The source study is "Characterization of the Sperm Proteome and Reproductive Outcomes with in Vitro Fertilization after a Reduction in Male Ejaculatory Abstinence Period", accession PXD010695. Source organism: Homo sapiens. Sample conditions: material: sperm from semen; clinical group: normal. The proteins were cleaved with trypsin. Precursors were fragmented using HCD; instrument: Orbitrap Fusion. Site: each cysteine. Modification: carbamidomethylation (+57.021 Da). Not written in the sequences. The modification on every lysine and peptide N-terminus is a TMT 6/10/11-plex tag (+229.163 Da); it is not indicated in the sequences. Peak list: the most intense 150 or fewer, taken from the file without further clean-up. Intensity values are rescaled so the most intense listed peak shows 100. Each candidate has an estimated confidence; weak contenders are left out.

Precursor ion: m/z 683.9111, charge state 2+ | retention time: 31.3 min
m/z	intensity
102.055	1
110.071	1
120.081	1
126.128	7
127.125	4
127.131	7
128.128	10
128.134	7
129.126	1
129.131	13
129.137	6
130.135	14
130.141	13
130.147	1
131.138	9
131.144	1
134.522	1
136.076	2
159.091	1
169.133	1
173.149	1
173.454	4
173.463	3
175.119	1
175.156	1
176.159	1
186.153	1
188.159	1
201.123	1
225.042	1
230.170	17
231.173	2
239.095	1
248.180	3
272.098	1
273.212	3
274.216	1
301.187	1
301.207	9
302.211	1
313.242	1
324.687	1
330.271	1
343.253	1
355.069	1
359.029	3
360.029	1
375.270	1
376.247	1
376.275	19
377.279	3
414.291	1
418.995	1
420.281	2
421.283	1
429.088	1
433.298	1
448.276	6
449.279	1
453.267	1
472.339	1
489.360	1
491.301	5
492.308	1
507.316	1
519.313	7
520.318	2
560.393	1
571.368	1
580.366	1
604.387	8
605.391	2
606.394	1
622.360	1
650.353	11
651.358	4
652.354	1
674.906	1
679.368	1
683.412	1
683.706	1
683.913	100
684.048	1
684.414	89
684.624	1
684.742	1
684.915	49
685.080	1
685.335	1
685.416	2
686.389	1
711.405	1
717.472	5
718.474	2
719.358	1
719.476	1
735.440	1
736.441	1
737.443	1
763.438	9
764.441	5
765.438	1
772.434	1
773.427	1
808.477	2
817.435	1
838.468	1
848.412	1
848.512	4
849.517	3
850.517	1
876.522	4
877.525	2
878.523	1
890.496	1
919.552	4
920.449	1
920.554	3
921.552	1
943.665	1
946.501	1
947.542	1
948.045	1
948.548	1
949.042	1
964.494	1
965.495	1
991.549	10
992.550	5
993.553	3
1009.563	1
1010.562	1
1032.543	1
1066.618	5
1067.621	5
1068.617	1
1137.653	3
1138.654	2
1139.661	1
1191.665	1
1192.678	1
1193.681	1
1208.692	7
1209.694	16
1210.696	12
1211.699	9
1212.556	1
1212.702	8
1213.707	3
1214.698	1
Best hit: AFAMIIDK (confidence 99%)
Monoisotopic mass: 1365.8096 Da | Error: -1.4 ppm | Backbone bonds with an ion: 7 of 7 | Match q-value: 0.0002 | Precursor neutral mass: 1365.808 Da | Order not fixed by the main ion series: none
Assignments:
683.913 → precursor++
684.414 → precursor++ M+1
684.915 → precursor++ M+2
376.275 → y1
230.170 → intact tag
130.135 → tag reporter
129.131 → tag reporter
130.141 → tag reporter
650.353 → b4
128.128 → tag reporter
991.549 → b7
131.138 → tag reporter
763.438 → b5
301.207 → b1
604.387 → y3
519.313 → b3
126.128 → tag reporter
127.131 → tag reporter
128.134 → tag reporter
129.137 → tag reporter
448.276 → b2
992.550 → b7 M+1
717.472 → y4
491.301 → y2
1066.618 → y7
1067.621 → y7 M+1
764.441 → b5 M+1
919.552 → y6
127.125 → tag reporter
848.512 → y5
651.358 → b4 M+1
876.522 → b6
377.279 → y1 M+1
273.212 → a1
920.554 → y6 M+1
849.517 → y5 M+1
993.553 → b7 M+2
420.281 → a2
718.474 → y4 M+1
605.391 → y3 M+1
520.318 → b3 M+1
685.416 → precursor++ M+3
877.525 → b6 M+1
231.173 → intact tag M+1
120.081 → F immonium
449.279 → b2 M+1
622.360 → a4
302.211 → b1 M+1
1068.617 → y7 M+2
735.440 → a5
492.308 → y2 M+1
674.906 → precursor-H2O++
878.523 → b6 M+2
765.438 → b5 M+2
131.144 → tag reporter
274.216 → a1 M+1
921.552 → y6 M+2
736.441 → a5 M+1
421.283 → a2 M+1
850.517 → y5 M+2
130.147 → tag reporter
606.394 → y3 M+2
719.476 → y4 M+2
129.126 → tag reporter